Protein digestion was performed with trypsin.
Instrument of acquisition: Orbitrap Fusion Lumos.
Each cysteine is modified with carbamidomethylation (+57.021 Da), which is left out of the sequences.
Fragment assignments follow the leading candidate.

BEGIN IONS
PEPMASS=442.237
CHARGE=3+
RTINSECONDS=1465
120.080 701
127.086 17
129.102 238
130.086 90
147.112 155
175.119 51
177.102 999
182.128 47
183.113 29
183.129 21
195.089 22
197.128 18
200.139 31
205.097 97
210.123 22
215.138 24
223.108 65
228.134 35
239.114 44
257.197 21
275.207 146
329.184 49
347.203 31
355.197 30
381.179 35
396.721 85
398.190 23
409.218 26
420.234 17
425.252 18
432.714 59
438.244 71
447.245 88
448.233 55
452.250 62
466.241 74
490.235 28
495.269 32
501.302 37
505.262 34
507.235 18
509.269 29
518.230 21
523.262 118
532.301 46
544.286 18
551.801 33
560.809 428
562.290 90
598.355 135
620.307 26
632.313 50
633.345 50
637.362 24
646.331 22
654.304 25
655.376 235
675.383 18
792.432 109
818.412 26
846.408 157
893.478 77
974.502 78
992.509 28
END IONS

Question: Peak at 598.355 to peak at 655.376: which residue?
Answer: The observed gap, 57.021, agrees with the residue mass of glycine (G), 57.021.

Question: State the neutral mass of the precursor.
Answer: It is 1323.689 Da, since (m/z − 1.00728) × 3 gives that value.

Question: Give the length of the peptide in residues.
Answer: Residue count: 13.

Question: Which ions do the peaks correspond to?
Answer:
147.112 → y_1 +K
275.207 → y_2 +K
501.302 → y_4 +PE
598.355 → y_5 +P
655.376 → y_6 +G
792.432 → y_7 +H
396.721 → y_7++
893.478 → y_8 +T
447.245 → y_8++
532.301 → y_10++ +GI
560.809 → y_11++ +G
205.097 → b_2 +GF
129.102 → y_1-H2O
130.086 → y_1-NH3
257.197 → y_2-H2O
637.362 → y_6-H2O
438.244 → y_8-H2O++
495.269 → y_9-NH3++
551.801 → y_11-H2O++
177.102 → a_2
195.089 → internal-HG
197.128 → internal-IT-H2O
215.138 → internal-IT
228.134 → internal-GGI
239.114 → internal-TH
329.184 → internal-GGIT
355.197 → internal-PEK
381.179 → internal-GPPE
409.218 → internal-GITH
452.250 → internal-PPEK
120.080 → F immonium

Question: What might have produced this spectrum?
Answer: GFGGITHGPPEKK
P(correct): 0.99